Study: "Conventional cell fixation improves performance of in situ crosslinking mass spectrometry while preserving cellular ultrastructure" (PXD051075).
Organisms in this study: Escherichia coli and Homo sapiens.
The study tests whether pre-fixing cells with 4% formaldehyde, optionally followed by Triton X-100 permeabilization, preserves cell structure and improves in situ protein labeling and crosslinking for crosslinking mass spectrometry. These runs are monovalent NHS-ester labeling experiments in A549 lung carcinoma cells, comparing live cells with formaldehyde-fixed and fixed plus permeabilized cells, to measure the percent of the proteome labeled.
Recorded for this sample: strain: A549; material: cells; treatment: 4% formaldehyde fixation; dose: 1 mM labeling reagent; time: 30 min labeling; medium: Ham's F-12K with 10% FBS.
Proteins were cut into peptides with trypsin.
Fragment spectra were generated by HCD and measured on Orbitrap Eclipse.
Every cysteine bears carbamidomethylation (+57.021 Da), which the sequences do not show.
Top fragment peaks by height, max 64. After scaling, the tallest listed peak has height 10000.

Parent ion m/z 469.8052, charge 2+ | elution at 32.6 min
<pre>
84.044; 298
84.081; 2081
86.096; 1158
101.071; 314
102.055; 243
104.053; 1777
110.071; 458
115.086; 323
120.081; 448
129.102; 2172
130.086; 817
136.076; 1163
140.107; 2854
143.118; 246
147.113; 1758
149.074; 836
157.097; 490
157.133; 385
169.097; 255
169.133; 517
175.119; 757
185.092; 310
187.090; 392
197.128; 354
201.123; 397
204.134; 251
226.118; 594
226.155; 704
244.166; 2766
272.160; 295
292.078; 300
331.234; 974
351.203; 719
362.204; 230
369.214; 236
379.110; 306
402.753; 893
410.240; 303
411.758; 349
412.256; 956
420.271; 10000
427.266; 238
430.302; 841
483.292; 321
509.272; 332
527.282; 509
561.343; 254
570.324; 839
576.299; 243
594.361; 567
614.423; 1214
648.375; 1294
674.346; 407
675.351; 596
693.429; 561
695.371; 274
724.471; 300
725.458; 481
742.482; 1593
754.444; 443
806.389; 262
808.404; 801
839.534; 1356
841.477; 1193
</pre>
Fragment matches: 147.113 y1 +K, 430.302 y3 +K[+56.0262]V, 614.423 y4 +K[+56.0262], 742.482 y5 +Q, 839.534 y6 +P, 420.271 y6^2, 197.128 b2 +VP, 693.429 b5 +QK[+56.0262]K[+56.0262], 129.102 y1-H2O, 130.086 y1-NH3, 725.458 y5-NH3, 411.758 y6-NH3^2, 169.133 a2, 410.240 PQK[+56.0262] internal, 594.361 PQK[+56.0262]K[+56.0262] internal, 84.044 immonium Q-NH3, 84.081 immonium K-NH3, 101.071 immonium Q
Putative IDs:
1. VPQK[+56.0262]K[+56.0262]VK (confidence 90%)
Mods: propionylation on K4 and propionylation on K5 | Monoisotopic mass: 937.5961 Da | Bonds covered: 6 of 6 | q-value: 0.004 | Protein match: Nucleophosmin (NPM1, P06748) | Location: 151-157 | Neutral mass: 937.596 Da